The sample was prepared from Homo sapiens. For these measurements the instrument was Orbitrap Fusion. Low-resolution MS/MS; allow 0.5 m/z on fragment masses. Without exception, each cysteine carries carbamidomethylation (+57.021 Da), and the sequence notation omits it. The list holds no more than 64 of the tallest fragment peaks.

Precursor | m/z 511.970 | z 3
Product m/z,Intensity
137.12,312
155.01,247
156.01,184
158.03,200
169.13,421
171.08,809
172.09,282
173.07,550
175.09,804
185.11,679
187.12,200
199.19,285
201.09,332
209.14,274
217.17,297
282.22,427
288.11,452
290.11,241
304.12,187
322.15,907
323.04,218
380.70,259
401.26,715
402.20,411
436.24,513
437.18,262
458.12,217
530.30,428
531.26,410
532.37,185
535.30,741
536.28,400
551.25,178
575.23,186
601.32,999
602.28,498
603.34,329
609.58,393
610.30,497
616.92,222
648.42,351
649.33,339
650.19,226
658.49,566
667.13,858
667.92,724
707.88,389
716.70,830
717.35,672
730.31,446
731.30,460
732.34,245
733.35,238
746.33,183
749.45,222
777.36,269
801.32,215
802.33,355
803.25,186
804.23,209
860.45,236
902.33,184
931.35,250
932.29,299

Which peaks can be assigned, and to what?
y1+ +R[+10.0083]: 185.11
y2+ +H: 322.15
y3+ +N: 436.24
y4+ +V: 535.30
y5+ +L: 648.42
y6+ +T: 749.45
b4+: 458.12
y2-H2O+: 304.12

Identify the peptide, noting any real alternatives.
- K[+8.0142]LHAVVETLVNHR[+10.0083] (prob. 99%)